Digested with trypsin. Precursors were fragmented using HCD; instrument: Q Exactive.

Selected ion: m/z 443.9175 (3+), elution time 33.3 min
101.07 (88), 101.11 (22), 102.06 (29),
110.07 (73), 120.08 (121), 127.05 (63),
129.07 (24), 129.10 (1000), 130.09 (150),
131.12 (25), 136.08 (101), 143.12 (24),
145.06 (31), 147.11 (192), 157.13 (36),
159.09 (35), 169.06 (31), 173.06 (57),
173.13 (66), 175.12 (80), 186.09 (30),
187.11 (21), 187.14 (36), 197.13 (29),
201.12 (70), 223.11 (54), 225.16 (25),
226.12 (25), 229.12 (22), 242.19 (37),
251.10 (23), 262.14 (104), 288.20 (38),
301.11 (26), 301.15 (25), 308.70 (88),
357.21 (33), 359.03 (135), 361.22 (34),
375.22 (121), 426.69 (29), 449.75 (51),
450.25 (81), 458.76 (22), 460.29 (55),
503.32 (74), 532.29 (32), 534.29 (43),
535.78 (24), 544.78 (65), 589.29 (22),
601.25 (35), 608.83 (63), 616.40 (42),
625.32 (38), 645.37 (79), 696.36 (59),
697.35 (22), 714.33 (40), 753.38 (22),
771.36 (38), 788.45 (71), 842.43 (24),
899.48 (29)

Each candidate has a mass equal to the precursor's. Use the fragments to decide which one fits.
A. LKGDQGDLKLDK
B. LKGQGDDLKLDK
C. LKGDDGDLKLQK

Chosen: A (LKGDQGDLKLDK). Number of matched b and y ions: 12 for A, 10 for B and 5 for C.

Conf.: 0.99
Peaks accounted for:
147.11 y1+
262.14 y2+
375.22 y3+
503.32 y4+
616.40 y5+
308.70 y5++
788.45 y7+
458.76 y8++
544.78 y10++
608.83 y11++
242.19 b2+
714.33 b7+
129.10 y1-H2O+
130.09 y1-NH3+
357.21 y3-H2O+
899.48 y8-NH3+
449.75 y8-H2O++
450.25 y8-NH3++
535.78 y10-H2O++
225.16 b2-NH3+
301.11 int. GDQ
301.15 int. KGD
101.07 Q immonium
101.11 K immonium